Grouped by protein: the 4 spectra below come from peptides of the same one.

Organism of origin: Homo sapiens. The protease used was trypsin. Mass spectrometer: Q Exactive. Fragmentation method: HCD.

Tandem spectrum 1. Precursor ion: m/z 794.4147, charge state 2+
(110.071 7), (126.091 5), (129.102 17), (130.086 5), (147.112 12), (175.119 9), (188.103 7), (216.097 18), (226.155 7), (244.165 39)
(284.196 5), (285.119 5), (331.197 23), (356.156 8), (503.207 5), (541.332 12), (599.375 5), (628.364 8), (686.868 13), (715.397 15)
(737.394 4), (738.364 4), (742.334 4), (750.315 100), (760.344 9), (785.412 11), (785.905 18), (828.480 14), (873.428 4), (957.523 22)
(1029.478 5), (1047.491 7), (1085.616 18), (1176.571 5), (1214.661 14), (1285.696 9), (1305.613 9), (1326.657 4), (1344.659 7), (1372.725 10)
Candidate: NTSAEKELSSPISPK
Probability correct: 99%
Other possibilities: none close
Annotation: 129.102 (y1-H2O); 130.086 (y1-NH3); 147.112 (y1); 188.103 (a2); 216.097 (b2); 226.155 (y2-H2O); 244.165 (y2); 285.119 (b3-H2O); 331.197 (y3); 356.156 (b4-H2O); 503.207 (b5); 541.332 (y5); 628.364 (y6); 686.868 (y13++); 715.397 (y7); 737.394 (y14++); 742.334 (b7-H2O); 760.344 (b7); 785.412 (p-H2O++); 785.905 (p-NH3++); 828.480 (y8); 873.428 (b8); 957.523 (y9); 1029.478 (b10-H2O); 1047.491 (b10); 1085.616 (y10); 1214.661 (y11); 1285.696 (y12); 1326.657 (b13-H2O); 1344.659 (b13); 1372.725 (y13)

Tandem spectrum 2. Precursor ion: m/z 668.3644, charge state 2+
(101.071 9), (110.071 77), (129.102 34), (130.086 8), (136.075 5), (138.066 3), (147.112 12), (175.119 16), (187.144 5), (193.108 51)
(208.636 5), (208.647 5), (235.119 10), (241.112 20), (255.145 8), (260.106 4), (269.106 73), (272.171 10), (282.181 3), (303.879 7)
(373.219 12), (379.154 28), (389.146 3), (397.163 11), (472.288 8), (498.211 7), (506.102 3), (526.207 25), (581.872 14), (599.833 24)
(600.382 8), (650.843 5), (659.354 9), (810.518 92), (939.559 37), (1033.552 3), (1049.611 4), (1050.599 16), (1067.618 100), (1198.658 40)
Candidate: HMQEPLKVTPR
Probability correct: 99%
Other possibilities: none close
Annotation: 101.071 (imm Q); 110.071 (imm H); 175.119 (y1); 241.112 (a2); 255.145 (y2-NH3); 260.106 (int MQ); 269.106 (b2); 272.171 (y2); 373.219 (y3); 379.154 (b3-H2O); 389.146 (int MQE); 397.163 (b3); 472.288 (y4); 498.211 (a4); 526.207 (b4); 599.833 (y10++); 600.382 (y5); 659.354 (p-H2O++); 810.518 (y7); 939.559 (y8); 1049.611 (y9-H2O); 1050.599 (y9-NH3); 1067.618 (y9); 1198.658 (y10)

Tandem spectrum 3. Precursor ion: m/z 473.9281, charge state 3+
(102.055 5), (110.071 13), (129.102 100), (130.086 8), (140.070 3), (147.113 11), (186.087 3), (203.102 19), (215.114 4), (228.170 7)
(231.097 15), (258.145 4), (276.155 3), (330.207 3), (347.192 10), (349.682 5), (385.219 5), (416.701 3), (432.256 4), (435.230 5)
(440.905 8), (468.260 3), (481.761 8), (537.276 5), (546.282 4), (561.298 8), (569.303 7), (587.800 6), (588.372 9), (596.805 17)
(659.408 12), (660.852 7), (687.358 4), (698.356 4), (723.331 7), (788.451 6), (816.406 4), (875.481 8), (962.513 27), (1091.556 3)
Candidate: VKTESSEALKAEK
Probability correct: 99%
Other possibilities: none close
Annotation: 102.055 (imm E); 129.102 (y1-H2O); 130.086 (y1-NH3); 147.113 (y1); 203.102 (int TE-CO); 228.170 (b2); 231.097 (int TE); 258.145 (y2-H2O); 276.155 (y2); 330.207 (y6++); 347.192 (y3); 416.701 (b8++); 440.905 (y12+++); 481.761 (y9++); 537.276 (y10-H2O++); 546.282 (y10++); 587.800 (y11-H2O++); 588.372 (y5); 596.805 (y11++); 659.408 (y6); 660.852 (y12++); 788.451 (y7); 875.481 (y8); 962.513 (y9); 1091.556 (y10)

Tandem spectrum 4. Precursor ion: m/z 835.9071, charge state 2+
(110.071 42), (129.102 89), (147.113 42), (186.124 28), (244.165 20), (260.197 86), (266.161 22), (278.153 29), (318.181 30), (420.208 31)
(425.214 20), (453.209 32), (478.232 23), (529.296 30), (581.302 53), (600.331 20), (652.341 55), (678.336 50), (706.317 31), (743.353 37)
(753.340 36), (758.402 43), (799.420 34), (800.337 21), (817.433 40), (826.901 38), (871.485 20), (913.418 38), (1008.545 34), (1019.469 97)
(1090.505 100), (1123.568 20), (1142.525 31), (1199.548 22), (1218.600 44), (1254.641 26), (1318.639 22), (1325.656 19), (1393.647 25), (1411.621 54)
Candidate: SVEHKAPEDTVAEMK
Probability correct: 99%
Other possibilities: none close
Annotation: 110.071 (imm H); 129.102 (y1-H2O); 147.113 (y1); 266.161 (int HK); 278.153 (y2); 425.214 (a4); 453.209 (b4); 478.232 (y4); 581.302 (b5); 652.341 (b6); 826.901 (p-H2O++); 1019.469 (y9); 1090.505 (y10); 1218.600 (y11); 1393.647 (b13)

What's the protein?
Microtubule-associated protein 1A (MAP1A, P78559).